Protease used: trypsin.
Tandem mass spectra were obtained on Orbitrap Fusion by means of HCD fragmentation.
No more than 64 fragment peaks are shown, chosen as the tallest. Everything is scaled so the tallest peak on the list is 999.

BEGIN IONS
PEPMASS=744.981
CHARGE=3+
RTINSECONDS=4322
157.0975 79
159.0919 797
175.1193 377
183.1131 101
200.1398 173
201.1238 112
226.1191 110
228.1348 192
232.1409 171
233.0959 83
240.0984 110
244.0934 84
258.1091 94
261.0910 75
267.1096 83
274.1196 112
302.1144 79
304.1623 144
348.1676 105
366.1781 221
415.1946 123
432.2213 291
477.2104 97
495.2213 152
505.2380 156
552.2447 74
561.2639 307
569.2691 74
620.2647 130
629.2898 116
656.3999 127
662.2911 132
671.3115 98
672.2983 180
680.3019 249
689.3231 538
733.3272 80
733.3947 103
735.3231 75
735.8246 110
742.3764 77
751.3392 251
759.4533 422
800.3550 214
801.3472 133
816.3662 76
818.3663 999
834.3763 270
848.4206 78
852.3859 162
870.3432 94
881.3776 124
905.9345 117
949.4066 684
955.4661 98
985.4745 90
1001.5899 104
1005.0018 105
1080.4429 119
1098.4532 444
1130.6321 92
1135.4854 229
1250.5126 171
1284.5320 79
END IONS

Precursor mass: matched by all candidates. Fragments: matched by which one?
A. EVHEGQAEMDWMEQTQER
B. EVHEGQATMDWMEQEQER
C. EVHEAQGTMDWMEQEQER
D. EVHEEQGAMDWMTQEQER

EVHEGQATMDWMEQEQER, option B.

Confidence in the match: 99%
Assignments:
- 159.0919: immonium W
- 175.1193: y1
- 201.1238: a2
- 233.0959: int TM
- 240.0984: int EQ-H2O
- 258.1091: int EQ
- 261.0910: int ME
- 267.1096: int HE
- 274.1196: int DW-CO
- 302.1144: int DW
- 304.1623: y2
- 348.1676: b3-H2O
- 366.1781: b3
- 415.1946: y3-NH3
- 432.2213: y3
- 477.2104: b4-H2O
- 495.2213: b4
- 552.2447: b5
- 561.2639: y4
- 662.2911: b6-H2O
- 671.3115: y5-H2O
- 672.2983: y5-NH3
- 680.3019: b6
- 689.3231: y5
- 733.3272: b7-H2O
- 751.3392: b7
- 800.3550: y6-H2O
- 818.3663: y6
- 834.3763: b8-H2O
- 852.3859: b8
- 949.4066: y7
- 1080.4429: b10-H2O
- 1098.4532: b10
- 1135.4854: y8
- 1250.5126: y9
- 1284.5320: b11